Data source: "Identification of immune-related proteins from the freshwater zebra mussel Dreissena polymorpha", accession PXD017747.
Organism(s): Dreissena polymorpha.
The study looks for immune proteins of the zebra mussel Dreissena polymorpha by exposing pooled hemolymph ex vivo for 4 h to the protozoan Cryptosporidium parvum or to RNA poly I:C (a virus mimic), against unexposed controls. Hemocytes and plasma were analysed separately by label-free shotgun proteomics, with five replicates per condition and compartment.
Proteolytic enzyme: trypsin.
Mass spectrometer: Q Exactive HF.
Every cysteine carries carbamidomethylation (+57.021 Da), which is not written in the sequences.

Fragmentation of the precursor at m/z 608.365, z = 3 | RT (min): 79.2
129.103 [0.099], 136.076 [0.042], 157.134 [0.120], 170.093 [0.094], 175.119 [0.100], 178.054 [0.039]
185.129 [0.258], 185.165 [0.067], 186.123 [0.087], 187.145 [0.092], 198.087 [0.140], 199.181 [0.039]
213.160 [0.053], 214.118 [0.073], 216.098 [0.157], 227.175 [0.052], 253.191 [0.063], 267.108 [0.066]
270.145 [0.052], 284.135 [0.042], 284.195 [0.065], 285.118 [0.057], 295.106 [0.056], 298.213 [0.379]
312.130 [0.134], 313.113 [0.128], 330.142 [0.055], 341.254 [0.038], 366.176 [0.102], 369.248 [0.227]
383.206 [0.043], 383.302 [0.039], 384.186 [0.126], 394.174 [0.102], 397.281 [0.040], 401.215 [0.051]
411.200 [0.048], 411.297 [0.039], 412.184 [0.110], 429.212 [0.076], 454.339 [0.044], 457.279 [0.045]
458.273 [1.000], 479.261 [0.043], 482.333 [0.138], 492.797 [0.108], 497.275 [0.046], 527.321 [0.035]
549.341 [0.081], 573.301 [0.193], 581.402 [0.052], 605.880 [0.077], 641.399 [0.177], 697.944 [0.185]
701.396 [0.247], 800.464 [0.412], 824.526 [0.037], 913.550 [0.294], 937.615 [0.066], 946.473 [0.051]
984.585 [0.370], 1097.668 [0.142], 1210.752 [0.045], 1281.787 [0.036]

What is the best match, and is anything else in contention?
GGTNVIALLAIVKDPVSR (99%)

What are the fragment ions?
458.27 is y(4) | 800.46 is y(7) | 298.21 is internal-IAL | 984.59 is y(9) | 913.55 is y(8) | 185.13 is internal-IA | 701.40 is y(6) | 369.25 is internal-ALLA | 573.30 is y(5) | 697.94 is y(13)^2+ | 641.40 is y(12)^2+ | 216.10 is b(3) | 1097.67 is y(10) | 198.09 is b(3)-18 | 312.13 is b(4)-18 | 313.11 is b(4)-17 | 157.13 is internal-IA-28 | 412.18 is b(5)-17 | 492.80 is y(9)^2+ | 175.12 is y(1) | 186.12 is internal-NV-28 | 549.34 is y(10)^2+ | 605.88 is y(11)^2+ | 429.21 is b(5) | 214.12 is internal-NV | 185.17 is internal-VI-28 | 284.20 is internal-VIA | 330.14 is b(4) | 213.16 is internal-VI | 227.18 is internal-LL | 401.22 is a(5) | 411.20 is b(5)-18 | 1210.75 is y(11) | 457.28 is y(8)^2+ | 397.28 is internal-VIAL | 199.18 is internal-LL-28 | 411.30 is internal-IALL | 341.25 is internal-IVK | 1281.79 is y(12)

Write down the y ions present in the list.
y1, y4, y5, y6, y7, y8, y9, y10, y11, y12 and y13.